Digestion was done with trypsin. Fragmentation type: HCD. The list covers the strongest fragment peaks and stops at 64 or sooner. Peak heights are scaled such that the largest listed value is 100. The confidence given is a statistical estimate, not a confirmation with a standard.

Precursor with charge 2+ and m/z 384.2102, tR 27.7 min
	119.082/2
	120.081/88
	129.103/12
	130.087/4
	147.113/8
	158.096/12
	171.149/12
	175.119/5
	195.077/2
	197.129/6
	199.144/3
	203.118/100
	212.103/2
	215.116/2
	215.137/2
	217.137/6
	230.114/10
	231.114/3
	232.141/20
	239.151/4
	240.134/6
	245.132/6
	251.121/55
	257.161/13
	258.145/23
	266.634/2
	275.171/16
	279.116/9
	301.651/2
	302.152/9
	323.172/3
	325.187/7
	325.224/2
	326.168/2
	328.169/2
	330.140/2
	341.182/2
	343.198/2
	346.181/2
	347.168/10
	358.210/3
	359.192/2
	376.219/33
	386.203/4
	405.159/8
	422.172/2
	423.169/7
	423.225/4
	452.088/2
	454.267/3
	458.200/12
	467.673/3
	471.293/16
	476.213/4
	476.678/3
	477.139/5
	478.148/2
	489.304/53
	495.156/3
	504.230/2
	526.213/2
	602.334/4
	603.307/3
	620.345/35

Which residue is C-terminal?
Lysine [K].

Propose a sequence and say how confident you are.
FMLTQK [very strong, 99%]

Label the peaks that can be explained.
imm F = 120.081; y1-H2O = 129.103; y1-NH3 = 130.087; y1 = 147.113; TQ-H2O internal = 212.103; ML-CO internal = 217.137; TQ internal = 230.114; ML internal = 245.132; a2 = 251.121; y2-H2O = 257.161; y2-NH3 = 258.145; y2 = 275.171; b2 = 279.116; LTQ-H2O internal = 325.187; MLT-H2O internal = 328.169; LTQ internal = 343.198; MLT internal = 346.181; y3-H2O = 358.210; y3-NH3 = 359.192; y3 = 376.219; y4-H2O = 471.293; y4 = 489.304; y5-H2O = 602.334; y5 = 620.345

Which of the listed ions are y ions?
y1, y2, y3, y4 and y5.

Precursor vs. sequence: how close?
Calc. m/z 384.2096, error +1.4 ppm.